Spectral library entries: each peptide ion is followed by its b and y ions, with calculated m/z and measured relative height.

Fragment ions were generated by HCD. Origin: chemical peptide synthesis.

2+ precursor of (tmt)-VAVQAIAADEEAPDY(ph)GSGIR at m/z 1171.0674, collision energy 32
175.1190: 33 (y1); 288.2030: 6 (y2);
329.2386: 70 (b1); 345.2245: 8 (y3);
400.2757: 78 (b2); 432.2565: 6 (y4);
489.2780: 7 (y5); 499.3441: 83 (b3);
627.4027: 73 (b4); 698.4398: 100 (b5);
732.3076: 69 (y6); 811.5239: 83 (b6);
882.5610: 59 (b7); 944.3873: 56 (y8);
953.5981: 26 (b8); 1015.4244: 51 (y9);
1068.6251: 54 (b9); 1144.4670: 10 (y10);
1197.6677: 15 (b10); 1273.5096: 33 (y11);
1326.7102: 28 (b11); 1388.5366: 16 (y12);
1397.7474: 30 (b12); 1459.5737: 27 (y13);
1530.6108: 47 (y14); 1609.8270: 11 (b14);
1643.6948: 19 (y15); 1714.7319: 15 (y16);
1941.8590: 8 (y18)

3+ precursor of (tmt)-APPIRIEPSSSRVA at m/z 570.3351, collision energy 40
189.1234: 7 (y2); 301.2073: 92 (b1);
345.2245: 3 (y3); 352.1903: 7 (y7^2);
382.7527: 24 (b5^2); 398.2601: 27 (b2);
432.2565: 5 (y4); 439.2947: 5 (b6^2);
495.3128: 3 (b3); 503.8160: 52 (b7^2);
519.2885: 7 (y5); 551.3042: 4 (y10^2);
552.3423: 4 (b8^2); 595.8584: 14 (b9^2);
606.3206: 12 (y6); 608.3969: 13 (b4);
639.3744: 17 (b10^2); 656.3726: 7 (y12^2);
682.8904: 18 (b11^2); 703.3734: 100 (y7);
704.8990: 59 (y13^2); 832.4159: 16 (y8);
945.5000: 15 (y9)

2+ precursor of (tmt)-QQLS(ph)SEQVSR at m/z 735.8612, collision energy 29
175.1190: 52 (y1); 262.1510: 37 (y2);
358.2288: 70 (b1); 361.2194: 26 (y3);
486.2874: 49 (b2); 489.2780: 60 (y4);
599.3714: 36 (b3); 618.3206: 9 (y5);
705.3526: 100 (y6); 872.3510: 11 (y7);
982.4444: 20 (b6); 1110.5029: 10 (b7);
1209.5714: 13 (b8)

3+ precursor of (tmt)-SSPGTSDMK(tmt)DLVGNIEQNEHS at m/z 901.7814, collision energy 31
243.1088: 100 (y2); 317.2022: 22 (b1);
372.1514: 22 (y3); 404.2343: 30 (b2);
486.1943: 22 (y4); 614.2529: 13 (y5);
659.3562: 4 (b5); 675.3604: 17 (b9^2);
732.8739: 91 (b10^2); 743.2955: 13 (y6);
789.4159: 48 (b11^2); 838.9501: 74 (b12^2);
856.3795: 4 (y7); 861.4152: 52 (b7);
921.9645: 22 (y14^2); 924.4823: 61 (b14^2);
981.0244: 30 (b15^2); 1027.4440: 13 (y9);
1045.5457: 43 (b16^2); 1109.5750: 22 (b17^2);
1150.5549: 9 (y19^2); 1166.5964: 22 (b18^2);
1231.1177: 48 (b19^2); 1239.5964: 4 (y11)

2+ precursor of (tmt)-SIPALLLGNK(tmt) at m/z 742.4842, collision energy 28
317.2022: 19 (b1); 376.2757: 26 (y1);
430.2863: 100 (b2); 490.3187: 4 (y2);
527.8447: 8 (y8^2); 547.3401: 28 (y3);
584.3868: 3 (y9^2); 598.3762: 8 (b4);
660.4242: 18 (y4); 711.4603: 16 (b5);
773.5082: 18 (y5); 824.5443: 15 (b6);
886.5923: 6 (y6); 937.6284: 12 (b7);
957.6295: 3 (y7); 994.6498: 2 (b8);
1054.6823: 77 (y8); 1108.6927: 4 (b9);
1167.7662: 6 (y9)

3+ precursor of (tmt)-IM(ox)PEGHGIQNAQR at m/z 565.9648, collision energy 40
175.1190: 46 (y1); 303.1775: 5 (y2);
343.2543: 33 (b1); 374.2146: 8 (y3);
455.7363: 8 (b6^2); 462.2439: 14 (y8^2);
484.2471: 19 (b7^2); 488.2576: 15 (y4);
490.2897: 28 (b2); 490.7547: 6 (y9^2);
603.8024: 8 (y11^2); 616.3162: 41 (y5);
697.3584: 3 (b11^2); 716.3850: 13 (b4);
729.4002: 26 (y6); 773.4065: 17 (b5);
786.4217: 100 (y7); 923.4806: 9 (y8);
980.5021: 13 (y9); 1109.5447: 3 (y10);
1206.5974: 5 (y11)

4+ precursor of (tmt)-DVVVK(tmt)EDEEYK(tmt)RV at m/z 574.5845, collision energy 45
211.1533: 3 (y3^3); 274.1874: 8 (y2);
345.1971: 100 (b1); 397.7579: 17 (y4^2);
444.2656: 90 (b2); 462.2792: 18 (y5^2);
500.3338: 26 (b5^2); 526.8005: 51 (y6^2);
543.3340: 87 (b3); 564.8551: 13 (b6^2);
584.3140: 7 (y7^2); 618.0242: 6 (y11^3);
622.3685: 75 (b7^2); 642.4024: 38 (b4);
651.0470: 7 (y12^3); 674.7169: 8 (b11^3);
686.8898: 19 (b8^2); 751.4111: 16 (b9^2);
794.5086: 4 (y4); 827.4642: 6 (y9^2);
1052.5938: 4 (y6); 1089.6223: 5 (b12^2);
1296.6633: 4 (y8)

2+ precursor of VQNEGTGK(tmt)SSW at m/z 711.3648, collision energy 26
205.0972: 5 (y1); 228.1343: 46 (b2);
292.1292: 6 (y2); 342.1772: 16 (b3);
471.2198: 14 (b4); 476.2585: 6 (y7^2);
597.8013: 20 (y9^2); 661.8306: 11 (y10^2);
736.4191: 8 (y4); 793.4406: 42 (y5);
894.4882: 23 (y6); 951.5097: 89 (y7);
1043.5682: 5 (b8); 1080.5522: 33 (y8);
1194.5952: 100 (y9)